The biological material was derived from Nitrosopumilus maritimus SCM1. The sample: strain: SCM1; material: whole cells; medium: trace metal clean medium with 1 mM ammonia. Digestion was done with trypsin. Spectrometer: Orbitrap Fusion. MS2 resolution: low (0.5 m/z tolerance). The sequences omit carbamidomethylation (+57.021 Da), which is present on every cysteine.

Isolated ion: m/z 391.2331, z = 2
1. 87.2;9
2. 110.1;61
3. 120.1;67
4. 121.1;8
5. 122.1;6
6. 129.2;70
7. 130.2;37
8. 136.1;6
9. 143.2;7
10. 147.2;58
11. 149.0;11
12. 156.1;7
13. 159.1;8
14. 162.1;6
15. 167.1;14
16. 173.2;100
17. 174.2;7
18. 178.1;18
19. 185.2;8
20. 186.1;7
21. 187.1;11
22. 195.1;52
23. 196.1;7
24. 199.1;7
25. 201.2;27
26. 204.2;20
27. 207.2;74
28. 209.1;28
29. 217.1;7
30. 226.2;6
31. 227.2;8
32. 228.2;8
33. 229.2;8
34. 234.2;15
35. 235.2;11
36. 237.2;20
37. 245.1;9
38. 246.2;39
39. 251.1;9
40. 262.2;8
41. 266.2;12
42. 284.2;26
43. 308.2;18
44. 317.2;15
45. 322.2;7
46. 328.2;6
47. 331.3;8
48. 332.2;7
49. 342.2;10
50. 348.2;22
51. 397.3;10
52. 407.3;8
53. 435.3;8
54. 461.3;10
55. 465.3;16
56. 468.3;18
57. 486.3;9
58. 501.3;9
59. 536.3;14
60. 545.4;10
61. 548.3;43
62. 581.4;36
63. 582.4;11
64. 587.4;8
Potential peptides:
1. HVLDLGK - good, 85%
Monoisotopic mass: 780.4494 Da | Mass error: +2.9 ppm | Share of listed intensity explained: 21% | Bond coverage: 4 of 6 | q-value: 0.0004 | Organism: Nitrosopumilus maritimus | Neutral mass: 780.452 Da | Stretches of unproven order: H1-V2, L3-D4
Fragment ions:
129.2: y1-H2O
147.2: y1
187.1: y2-NH3
204.2: y2
209.1: a2
237.2: b2
317.2: y3
322.2: a3
465.3: b4
545.4: y5